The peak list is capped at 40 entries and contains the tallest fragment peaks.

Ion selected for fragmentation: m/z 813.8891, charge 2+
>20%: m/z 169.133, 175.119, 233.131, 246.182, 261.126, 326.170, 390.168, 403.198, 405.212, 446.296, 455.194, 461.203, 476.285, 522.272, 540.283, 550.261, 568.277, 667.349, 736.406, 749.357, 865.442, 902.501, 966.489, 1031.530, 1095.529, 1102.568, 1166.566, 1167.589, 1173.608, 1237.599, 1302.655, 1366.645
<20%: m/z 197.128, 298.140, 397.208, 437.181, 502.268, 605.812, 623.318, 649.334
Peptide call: M[+15.9949]LEAAETEIM[+15.9949]TTVR - 99%
Calculated monoisotopic mass: 1625.7641 Da; Precursor error: -0.3 ppm; Share of listed intensity explained: 66%; Cleavages seen: 10 of 13; Residues the ladder does not order: M1-L2, T11-V13
Identified fragments:
| m/z | ion |
|---|---|
| 175.119 | y1 |
| 197.128 | b2-CH4SO |
| 233.131 | a2 |
| 261.126 | b2 |
| 326.170 | b3-CH4SO |
| 390.168 | b3 |
| 397.208 | b4-CH4SO |
| 461.203 | b4 |
| 476.285 | y4 |
| 623.318 | y5 |
| 736.406 | y6 |
| 865.442 | y7 |
| 966.489 | y8 |
| 1031.530 | y9-CH4SO |
| 1095.529 | y9 |
| 1102.568 | y10-CH4SO |
| 1166.566 | y10 |
| 1173.608 | y11-CH4SO |
| 1237.599 | y11 |
| 1302.655 | y12-CH4SO |
| 1366.645 | y12 |

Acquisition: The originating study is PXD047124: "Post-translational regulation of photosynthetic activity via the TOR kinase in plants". Biological source: Nicotiana benthamiana. Recorded for this sample: material: leaf; treatment: biotin labelling; extract: streptavidin enrichment of biotinylated proteins. Proteolytic enzyme: trypsin. Setup: Q Exactive, HCD.